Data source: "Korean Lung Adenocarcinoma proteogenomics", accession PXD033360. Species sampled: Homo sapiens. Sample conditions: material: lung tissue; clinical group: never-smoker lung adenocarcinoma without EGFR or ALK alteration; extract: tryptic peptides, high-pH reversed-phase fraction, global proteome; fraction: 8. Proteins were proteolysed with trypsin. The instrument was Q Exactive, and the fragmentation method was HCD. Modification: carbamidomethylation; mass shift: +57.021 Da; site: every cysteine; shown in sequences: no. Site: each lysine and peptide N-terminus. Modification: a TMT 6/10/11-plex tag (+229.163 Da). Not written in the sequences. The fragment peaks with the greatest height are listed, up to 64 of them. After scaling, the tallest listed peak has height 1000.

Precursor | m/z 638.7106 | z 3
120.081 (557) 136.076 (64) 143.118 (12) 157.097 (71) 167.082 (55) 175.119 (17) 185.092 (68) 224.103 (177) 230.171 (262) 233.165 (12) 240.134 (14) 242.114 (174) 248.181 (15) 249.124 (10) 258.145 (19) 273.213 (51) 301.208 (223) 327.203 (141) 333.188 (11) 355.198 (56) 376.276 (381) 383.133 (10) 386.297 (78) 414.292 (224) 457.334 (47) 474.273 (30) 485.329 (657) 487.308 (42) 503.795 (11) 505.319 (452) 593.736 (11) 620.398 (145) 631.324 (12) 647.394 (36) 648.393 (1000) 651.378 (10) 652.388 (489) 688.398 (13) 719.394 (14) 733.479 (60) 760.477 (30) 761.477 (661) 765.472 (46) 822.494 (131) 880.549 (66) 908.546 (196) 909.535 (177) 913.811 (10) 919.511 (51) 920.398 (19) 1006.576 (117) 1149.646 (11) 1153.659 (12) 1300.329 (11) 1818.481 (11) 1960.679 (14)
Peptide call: AIAYLFPSGLFEK [confident]
Elemental formula: C88[13C]8H146N16[15N]2O22
Theoretical neutral mass: 1913.1068 Da
Matched intensity: 91%
Bonds covered: 11 of 12
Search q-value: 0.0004
Source protein: Small ribosomal subunit protein uS9m (MRPS9, P82933)
Protein positions: 107-119
Organism: Homo sapiens
Residues whose order the peaks leave open: P7-S8
Ions assigned:
376.276	y(1) +K
505.319	y(2) +E
652.388	y(3) +F
765.472	y(4) +L
822.494	y(5) +G
1006.576	y(7) +PS
503.795	y(7)++
301.208	b(1) +A
414.292	b(2) +I
485.329	b(3) +A
648.393	b(4) +Y
761.477	b(5) +L
908.546	b(6) +F
1149.646	b(9) +PSG
487.308	y(2)-H2O
273.213	a(1)
386.297	a(2)
457.334	a(3)
620.398	a(4)
733.479	a(5)
880.549	a(6)
157.097	internal PS-CO
167.082	internal PS-H2O
185.092	internal PS
224.103	internal PSG-H2O
240.134	internal SGL-H2O
242.114	internal PSG
258.145	internal SGL
355.198	internal PSGL
120.081	Imm-F
136.076	Imm-Y
230.171	whole tag